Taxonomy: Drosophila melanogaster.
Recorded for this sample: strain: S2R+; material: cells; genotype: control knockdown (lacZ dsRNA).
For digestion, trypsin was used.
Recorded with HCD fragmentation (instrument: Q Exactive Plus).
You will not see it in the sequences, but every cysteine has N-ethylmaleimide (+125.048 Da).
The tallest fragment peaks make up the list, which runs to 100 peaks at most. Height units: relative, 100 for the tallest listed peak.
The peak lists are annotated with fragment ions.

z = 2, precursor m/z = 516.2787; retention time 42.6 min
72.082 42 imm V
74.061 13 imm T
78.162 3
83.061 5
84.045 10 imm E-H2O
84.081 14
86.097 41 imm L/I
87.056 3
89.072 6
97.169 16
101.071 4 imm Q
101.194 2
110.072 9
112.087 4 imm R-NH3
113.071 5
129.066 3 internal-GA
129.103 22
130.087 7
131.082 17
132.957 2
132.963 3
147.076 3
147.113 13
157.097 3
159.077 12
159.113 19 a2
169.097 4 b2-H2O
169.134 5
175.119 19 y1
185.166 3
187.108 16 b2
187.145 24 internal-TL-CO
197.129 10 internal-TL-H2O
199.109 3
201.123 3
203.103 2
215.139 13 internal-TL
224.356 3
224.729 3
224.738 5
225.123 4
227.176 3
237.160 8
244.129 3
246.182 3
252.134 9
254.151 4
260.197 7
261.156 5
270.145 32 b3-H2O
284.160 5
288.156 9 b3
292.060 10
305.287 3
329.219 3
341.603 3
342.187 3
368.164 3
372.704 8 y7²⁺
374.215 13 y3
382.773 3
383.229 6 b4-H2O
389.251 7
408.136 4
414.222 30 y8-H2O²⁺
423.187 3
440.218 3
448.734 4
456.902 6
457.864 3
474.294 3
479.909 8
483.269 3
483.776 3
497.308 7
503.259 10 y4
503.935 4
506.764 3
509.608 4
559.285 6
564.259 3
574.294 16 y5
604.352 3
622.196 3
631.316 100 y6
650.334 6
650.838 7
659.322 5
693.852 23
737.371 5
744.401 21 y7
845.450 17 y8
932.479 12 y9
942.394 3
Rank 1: VSTLGAEAQR 99%
Modified residues: none | Error: +2.1 ppm | Explained intensity: 57% | Backbone bonds with an ion: 8 of 9 | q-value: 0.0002 | Taxon: Drosophila melanogaster | Measured neutral mass: 1030.543 Da | Order taken from the database: A8-Q9